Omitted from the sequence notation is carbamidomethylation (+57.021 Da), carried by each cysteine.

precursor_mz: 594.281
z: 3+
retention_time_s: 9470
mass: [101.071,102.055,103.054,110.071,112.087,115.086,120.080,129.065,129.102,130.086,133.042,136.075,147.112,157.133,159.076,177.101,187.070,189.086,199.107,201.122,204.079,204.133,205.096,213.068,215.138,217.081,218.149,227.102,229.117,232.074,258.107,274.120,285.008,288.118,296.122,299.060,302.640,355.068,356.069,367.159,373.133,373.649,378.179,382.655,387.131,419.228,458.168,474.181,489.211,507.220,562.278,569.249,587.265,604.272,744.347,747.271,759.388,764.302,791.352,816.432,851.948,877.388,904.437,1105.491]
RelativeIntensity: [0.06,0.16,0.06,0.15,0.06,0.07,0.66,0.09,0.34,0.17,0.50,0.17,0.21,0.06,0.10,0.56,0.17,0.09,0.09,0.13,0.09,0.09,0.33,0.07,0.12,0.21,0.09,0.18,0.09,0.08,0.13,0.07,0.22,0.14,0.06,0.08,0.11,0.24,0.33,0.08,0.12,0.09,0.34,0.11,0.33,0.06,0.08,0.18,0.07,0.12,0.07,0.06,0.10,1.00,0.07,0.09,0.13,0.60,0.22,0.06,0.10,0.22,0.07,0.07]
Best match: GFITDAADILCPECAK
Confidence in the match: confident, 99%
Cleavages seen: 11 of 15
Order not shown by the fragments: G1-F2, I3-T4, D5-A7
Interpreted peaks: 102.06 [Imm-E], 120.08 [Imm-F], 129.10 [y1-H2O], 130.09 [y1-NH3], 133.04 [Imm-C(cam)], 147.11 [y1], 159.08 [int DA-CO], 177.10 [a2], 187.07 [int DA], 189.09 [int TD-CO], 199.11 [int PE-CO], 201.12 [y2-NH3], 204.08 [int CA-CO], 205.10 [b2], 215.14 [int IT], 217.08 [int TD], 218.15 [y2], 227.10 [int PE], 229.12 [int DI], 232.07 [int CA], 258.11 [int DAA], 274.12 [int LC], 288.12 [int TDA], 302.64 [y5²⁺], 373.13 [int DAAD], 373.65 [y6-H2O²⁺], 378.18 [y3], 382.66 [y6²⁺], 387.13 [int CPE], 419.23 [b4], 458.17 [int PECA], 489.21 [y4-H2O], 507.22 [y4], 604.27 [y5], 747.27 [y6-NH3], 764.30 [y6], 791.35 [b8], 877.39 [y7], 904.44 [b9], 1105.49 [y9]

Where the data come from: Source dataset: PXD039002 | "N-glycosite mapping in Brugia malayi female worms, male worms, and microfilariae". Sample source (organism): Brugia malayi. The study maps N-linked glycosylation sites across the proteome of the filarial parasite Brugia malayi at three host stages: adult female worms, adult male worms and microfilariae. Tryptic peptides were deglycosylated with PNGase F in 18O water, either without enrichment (total) or after Fbs1-GYR enrichment of N-glycopeptides. Each stage sample was a pooled lysate analysed in technical triplicate. The sample: material: whole worms; time: adult male; treatment: PNGase F deglycosylation in 18O water; extract: total tryptic peptides (no enrichment). Protease: trypsin. The mass spectrometer used for acquisition was Q Exactive.